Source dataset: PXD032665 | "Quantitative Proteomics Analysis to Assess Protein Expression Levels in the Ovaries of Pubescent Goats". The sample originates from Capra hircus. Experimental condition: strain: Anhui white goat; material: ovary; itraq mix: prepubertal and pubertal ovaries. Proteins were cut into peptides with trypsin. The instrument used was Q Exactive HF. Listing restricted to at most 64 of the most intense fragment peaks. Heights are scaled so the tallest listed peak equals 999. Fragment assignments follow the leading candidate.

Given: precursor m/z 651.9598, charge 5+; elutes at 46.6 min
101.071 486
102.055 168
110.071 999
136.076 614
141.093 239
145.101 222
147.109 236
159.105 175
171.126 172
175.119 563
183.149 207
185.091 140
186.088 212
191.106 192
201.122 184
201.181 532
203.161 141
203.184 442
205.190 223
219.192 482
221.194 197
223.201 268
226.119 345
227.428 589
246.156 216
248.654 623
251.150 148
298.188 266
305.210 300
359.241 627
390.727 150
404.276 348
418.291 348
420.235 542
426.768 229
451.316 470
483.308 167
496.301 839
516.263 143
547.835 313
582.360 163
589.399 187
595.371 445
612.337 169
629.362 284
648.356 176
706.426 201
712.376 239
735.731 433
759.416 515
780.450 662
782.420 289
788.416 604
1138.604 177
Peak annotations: 110.071 is imm(H); 496.301 is y4; 780.450 is y7; 359.241 is y3; 248.654 is y4²⁺; 136.076 is imm(Y); 788.416 is b15³⁺; 175.119 is y1; 420.235 is b1; 759.416 is b14³⁺; 101.071 is imm(Q); 595.371 is y5; 735.731 is b13³⁺; 547.835 is b4²⁺; 629.362 is b5²⁺; 298.188 is y5²⁺; 426.768 is b2²⁺; 246.156 is y2; 186.088 is internal GQ; 201.122 is internal SI; 1138.604 is b14²⁺; 648.356 is p-H2O⁵⁺; 102.055 is imm(E); 483.308 is b3²⁺; 390.727 is y7²⁺; 251.150 is internal HL
Interpretation: [iTRAQ8plex]-DK[iTRAQ8plex]LEYFEERPFAAASIGQVHLAR - 0.99
Mods: an iTRAQ 8-plex tag on the N-terminus and an iTRAQ 8-plex tag on K2
Elemental formula: C134[13C]14H231N39[15N]2O41
Theoretical neutral mass: 3254.7662 Da
Error: -1.1 ppm
Explained intensity: 58%
Bond coverage: 14 of 22
Measured neutral mass: 3254.763 Da
Order taken from the database: F6-A13, G17-Q18